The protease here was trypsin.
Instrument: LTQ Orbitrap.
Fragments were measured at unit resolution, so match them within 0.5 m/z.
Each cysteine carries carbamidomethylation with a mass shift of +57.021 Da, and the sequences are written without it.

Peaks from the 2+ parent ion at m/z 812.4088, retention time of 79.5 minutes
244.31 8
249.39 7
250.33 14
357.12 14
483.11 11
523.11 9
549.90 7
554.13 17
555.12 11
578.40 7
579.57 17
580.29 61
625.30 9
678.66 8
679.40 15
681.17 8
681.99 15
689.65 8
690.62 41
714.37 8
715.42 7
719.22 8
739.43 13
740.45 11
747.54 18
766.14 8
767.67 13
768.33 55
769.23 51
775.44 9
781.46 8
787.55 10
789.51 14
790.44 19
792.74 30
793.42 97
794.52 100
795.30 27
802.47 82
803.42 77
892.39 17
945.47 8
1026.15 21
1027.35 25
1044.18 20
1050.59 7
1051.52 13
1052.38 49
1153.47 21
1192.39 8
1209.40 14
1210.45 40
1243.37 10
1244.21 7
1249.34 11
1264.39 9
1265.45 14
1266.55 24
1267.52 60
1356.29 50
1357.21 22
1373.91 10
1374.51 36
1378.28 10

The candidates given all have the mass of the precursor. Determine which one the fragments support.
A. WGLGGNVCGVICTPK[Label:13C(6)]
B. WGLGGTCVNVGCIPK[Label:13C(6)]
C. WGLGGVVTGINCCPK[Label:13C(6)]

B; WGLGGTCVNVGCIPK[Label:13C(6)].

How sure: 99%
Peak annotations:
793.42 y7
580.29 y5
1267.52 y12
1052.38 y9
690.62 y13^2
1210.45 y11
1374.51 b13
1027.35 b10-17
1153.47 y10
892.39 y8
554.13 b6-18
679.40 y6
357.12 b3
1243.37 b12-18
523.11 y4
714.37 b7-18
719.22 y14^2
945.47 b9
1244.21 b12-18 isotope